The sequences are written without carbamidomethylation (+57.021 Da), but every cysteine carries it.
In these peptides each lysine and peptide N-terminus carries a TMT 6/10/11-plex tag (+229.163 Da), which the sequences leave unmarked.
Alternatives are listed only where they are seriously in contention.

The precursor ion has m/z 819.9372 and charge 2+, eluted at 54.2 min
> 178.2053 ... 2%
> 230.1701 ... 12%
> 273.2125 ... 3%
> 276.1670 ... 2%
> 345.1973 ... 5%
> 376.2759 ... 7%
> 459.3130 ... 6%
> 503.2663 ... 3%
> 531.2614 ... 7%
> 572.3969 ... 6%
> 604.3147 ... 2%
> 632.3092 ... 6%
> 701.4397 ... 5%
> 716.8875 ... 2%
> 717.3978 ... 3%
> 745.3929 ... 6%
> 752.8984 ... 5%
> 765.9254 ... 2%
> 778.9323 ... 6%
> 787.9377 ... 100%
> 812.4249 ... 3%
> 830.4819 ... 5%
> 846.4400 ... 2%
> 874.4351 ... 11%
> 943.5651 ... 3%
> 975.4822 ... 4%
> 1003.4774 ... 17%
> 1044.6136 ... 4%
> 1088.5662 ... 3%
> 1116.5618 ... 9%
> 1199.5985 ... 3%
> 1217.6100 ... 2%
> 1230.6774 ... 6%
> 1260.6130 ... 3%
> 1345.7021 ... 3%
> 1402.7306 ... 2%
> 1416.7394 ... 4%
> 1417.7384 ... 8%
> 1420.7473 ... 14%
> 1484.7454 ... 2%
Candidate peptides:
* DGETLEELM(ox)K, 99%
Mods: oxidation on M9; Elemental formula: C64[13C]8H121N13[15N]2O25S; Monoisotopic mass: 1637.8588 Da; Bond coverage: 8 of 9; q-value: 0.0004; Protein: Plastin-3 (Pls3, Q99K51); Stretches of unproven order: G2-E3
Explained peaks: 230.1701 = tag ion, 345.1973 = b1, 376.2759 = y1, 459.3130 = y2-CH4SO, 503.2663 = a3, 531.2614 = b3, 572.3969 = y3-CH4SO, 604.3147 = a4, 632.3092 = b4, 701.4397 = y4-CH4SO, 717.3978 = a5, 745.3929 = b5, 787.9377 = precursor-CH4SO++, 830.4819 = y5-CH4SO, 846.4400 = a6, 874.4351 = b6, 943.5651 = y6-CH4SO, 975.4822 = a7, 1003.4774 = b7, 1044.6136 = y7-CH4SO, 1088.5662 = a8, 1116.5618 = b8, 1199.5985 = b9-CH4SO, 1230.6774 = y9-CH4SO

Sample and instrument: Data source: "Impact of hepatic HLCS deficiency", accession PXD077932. Taxonomy: Mus musculus. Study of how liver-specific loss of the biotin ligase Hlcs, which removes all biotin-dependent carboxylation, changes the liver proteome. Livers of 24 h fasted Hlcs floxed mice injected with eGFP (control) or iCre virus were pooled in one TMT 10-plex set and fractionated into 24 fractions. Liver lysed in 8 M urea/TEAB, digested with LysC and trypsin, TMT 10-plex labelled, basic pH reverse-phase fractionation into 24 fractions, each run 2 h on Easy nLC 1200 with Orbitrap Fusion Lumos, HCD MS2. Recorded for this sample: run type: fraction series; material: liver; genotype: Hlcs floxed; time: 24 h fasted; tmt mix: eGFP-injected control and iCre-injected Hlcs liver knockout; fraction: 23. Cleavage enzyme: trypsin. Instrument and fragmentation method: Orbitrap Fusion Lumos, HCD.